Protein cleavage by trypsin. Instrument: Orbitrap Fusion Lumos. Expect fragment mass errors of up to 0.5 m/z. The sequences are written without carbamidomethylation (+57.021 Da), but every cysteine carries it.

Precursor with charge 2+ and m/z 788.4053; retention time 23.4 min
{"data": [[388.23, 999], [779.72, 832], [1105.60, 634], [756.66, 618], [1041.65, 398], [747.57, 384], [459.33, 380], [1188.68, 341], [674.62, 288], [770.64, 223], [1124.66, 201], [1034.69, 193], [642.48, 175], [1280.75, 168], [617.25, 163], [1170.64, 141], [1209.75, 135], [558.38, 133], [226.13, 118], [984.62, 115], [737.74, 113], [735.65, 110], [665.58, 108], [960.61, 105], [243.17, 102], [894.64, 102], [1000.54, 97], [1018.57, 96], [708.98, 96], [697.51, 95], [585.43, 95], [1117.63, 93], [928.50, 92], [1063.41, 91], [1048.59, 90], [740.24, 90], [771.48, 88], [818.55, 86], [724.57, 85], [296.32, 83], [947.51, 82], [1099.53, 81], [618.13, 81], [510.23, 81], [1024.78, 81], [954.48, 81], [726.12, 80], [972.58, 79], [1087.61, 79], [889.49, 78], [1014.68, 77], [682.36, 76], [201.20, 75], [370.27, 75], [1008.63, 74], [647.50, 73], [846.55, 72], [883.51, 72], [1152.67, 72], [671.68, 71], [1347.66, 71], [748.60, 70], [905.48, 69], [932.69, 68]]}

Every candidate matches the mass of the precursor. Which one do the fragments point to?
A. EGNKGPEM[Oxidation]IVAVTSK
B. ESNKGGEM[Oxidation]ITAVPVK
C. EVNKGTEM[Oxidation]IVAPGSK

C: EVNKGTEM[Oxidation]IVAPGSK. Totals of matched b and y ions: 2 for A, 5 for B and 16 for C.

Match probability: 99%
Annotated peaks: 201.20 is a2+, 370.27 is y4-H2O+, 388.23 is y4+, 459.33 is y5+, 510.23 is b5-H2O+, 558.38 is y6+, 665.58 is y13-H2O++, 674.62 is y13++, 779.72 is parent-H2O++, 818.55 is y8+, 905.48 is b8+, 947.51 is y9+, 1000.54 is b9-H2O+, 1018.57 is b9+, 1048.59 is y10+, 1087.61 is y11-H2O+, 1099.53 is b10-H2O+, 1105.60 is y11+, 1117.63 is b10+, 1170.64 is b11-H2O+, 1188.68 is b11+, 1347.66 is y13+